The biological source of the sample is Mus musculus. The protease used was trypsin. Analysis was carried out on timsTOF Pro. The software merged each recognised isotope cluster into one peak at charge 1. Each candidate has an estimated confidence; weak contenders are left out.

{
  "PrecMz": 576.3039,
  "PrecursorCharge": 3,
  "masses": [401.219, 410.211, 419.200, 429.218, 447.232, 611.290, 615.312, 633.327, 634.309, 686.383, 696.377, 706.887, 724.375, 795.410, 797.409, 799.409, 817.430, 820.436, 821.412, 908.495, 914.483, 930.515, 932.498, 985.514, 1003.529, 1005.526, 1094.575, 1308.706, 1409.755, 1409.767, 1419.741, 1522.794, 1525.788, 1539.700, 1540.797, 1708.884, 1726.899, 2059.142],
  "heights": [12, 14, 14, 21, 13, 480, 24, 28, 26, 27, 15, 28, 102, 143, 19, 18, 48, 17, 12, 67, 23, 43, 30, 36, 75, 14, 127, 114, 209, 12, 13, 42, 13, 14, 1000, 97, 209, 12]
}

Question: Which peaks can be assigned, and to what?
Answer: 401.219 -> internal K(+86.04)W; 410.211 -> b6^2; 419.200 -> b4; 611.290 -> y5; 615.312 -> b5-H2O; 633.327 -> b5; 696.377 -> y11-H2O^2; 724.375 -> y6; 795.410 -> y7; 820.436 -> y13^2; 908.495 -> y8; 914.483 -> b7-H2O; 932.498 -> b7; 985.514 -> b8-H2O; 1003.529 -> b8; 1094.575 -> y9; 1308.706 -> y10; 1409.755 -> y11; 1522.794 -> y12-H2O; 1540.797 -> y12; 1726.899 -> p

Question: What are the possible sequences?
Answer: SVMTK(+86.04)WLAIPDHSR
Probability: 90%

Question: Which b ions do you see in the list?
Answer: b4, b5, b6, b7 and b8.

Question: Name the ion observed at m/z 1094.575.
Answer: mz=1094.575; ion=y9; description=the last 9 residues (WLAIPDHSR), charge 1+

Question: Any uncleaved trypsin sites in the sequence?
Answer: The peptide contains none.